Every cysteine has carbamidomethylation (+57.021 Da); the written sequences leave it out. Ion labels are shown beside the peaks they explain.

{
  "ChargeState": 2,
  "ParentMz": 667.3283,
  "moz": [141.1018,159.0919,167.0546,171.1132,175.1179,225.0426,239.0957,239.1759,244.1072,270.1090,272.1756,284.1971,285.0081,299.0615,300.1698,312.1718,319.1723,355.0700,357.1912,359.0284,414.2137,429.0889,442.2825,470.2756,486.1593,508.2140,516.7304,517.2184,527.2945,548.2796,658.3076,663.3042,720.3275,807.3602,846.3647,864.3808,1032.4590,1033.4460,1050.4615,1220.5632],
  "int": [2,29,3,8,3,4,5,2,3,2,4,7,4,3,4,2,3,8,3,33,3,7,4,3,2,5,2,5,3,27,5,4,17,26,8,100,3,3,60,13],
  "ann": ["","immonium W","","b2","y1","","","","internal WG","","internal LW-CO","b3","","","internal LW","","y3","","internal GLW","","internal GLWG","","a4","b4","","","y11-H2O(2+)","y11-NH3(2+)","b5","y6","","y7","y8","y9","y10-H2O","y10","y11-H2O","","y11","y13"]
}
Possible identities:
1) LGLWGSGDGTAGSR, probability 99%
PTMs: none
Elemental formula: C56H88N18O20
Backbone bonds with an ion: 10 of 13
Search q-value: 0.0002
Organism: Trichoplusia ni

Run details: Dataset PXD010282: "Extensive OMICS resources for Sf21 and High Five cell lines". The study covers Spodoptera frugiperda and Trichoplusia ni. Recorded for this sample: strain: High Five; material: cells; extract: tryptic peptides, high pH reversed-phase prefractionated; method: MaxQuant Andromeda peak list, HCD FTMS. Proteins were proteolysed with trypsin. Fragments with a clear isotope pattern were recalculated as singly charged ions.